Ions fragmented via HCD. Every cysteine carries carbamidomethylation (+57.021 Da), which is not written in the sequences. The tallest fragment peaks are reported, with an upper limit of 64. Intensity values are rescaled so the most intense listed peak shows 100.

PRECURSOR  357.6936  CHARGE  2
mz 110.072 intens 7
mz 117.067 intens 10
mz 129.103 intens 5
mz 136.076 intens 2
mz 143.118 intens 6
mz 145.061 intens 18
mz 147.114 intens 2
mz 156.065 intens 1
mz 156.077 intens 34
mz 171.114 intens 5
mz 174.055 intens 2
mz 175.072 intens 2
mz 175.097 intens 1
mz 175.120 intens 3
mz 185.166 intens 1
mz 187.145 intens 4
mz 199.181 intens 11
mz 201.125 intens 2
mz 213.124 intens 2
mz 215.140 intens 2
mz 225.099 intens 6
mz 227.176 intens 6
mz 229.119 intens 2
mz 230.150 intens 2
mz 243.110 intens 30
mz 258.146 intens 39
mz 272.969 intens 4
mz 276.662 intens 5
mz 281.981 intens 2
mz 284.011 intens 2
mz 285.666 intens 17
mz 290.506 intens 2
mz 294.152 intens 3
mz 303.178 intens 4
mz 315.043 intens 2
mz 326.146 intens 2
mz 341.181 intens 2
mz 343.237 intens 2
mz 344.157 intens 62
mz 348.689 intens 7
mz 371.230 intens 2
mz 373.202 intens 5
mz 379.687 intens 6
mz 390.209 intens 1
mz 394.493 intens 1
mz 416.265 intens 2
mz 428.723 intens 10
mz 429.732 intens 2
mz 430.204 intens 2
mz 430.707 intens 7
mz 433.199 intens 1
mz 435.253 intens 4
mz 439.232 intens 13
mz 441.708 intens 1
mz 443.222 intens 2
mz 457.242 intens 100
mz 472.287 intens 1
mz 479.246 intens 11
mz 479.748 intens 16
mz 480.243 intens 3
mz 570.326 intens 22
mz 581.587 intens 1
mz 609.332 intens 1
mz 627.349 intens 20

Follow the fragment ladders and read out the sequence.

Precursor m/z 357.6936, charge 2+, neutral mass 713.373 Da.

From a start of water plus a proton (19.018), the y ions read from the C-terminal end:
y1 156.077: +137.059 = H
y2 243.110: +87.033 = S
y3 344.157: +101.047 = T
y4 457.242: +113.085 = L/I
y5 570.326: +113.084 = L/I
y6 627.349: +57.023 = G
Last y ion to whole peptide (MH+): 87.03 = S

b series, N-terminal end first, starting from the mass of a proton (1.007):
b2 145.061: +144.054 = a gap that may be G + S (this step gives no order)
b3 258.146: +113.085 = L/I
b4 371.230: +113.084 = L/I
Gap between the last b ion and the whole peptide (MH+, less water): 325.14 = residues not identified by this step

For the matched peptide, SGLLTSH, the calculated mass is 713.371 Da. Note that the steps do not separate L from I.

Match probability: 0.99
Fragment annotation: 110.072 Imm-H; 117.067 a2; 143.118 internal GL-CO; 145.061 b2; 156.077 y1; 171.114 internal GL; 187.145 internal LT-CO; 199.181 internal LL-CO; 215.140 internal LT; 225.099 y2-H2O; 227.176 internal LL; 230.150 a3; 243.110 y2; 258.146 b3; 276.662 y5-H2O++; 285.666 y5++; 326.146 y3-H2O; 343.237 a4; 344.157 y3; 348.689 p-H2O++; 371.230 b4; 439.232 y4-H2O; 457.242 y4; 570.326 y5; 609.332 y6-H2O; 627.349 y6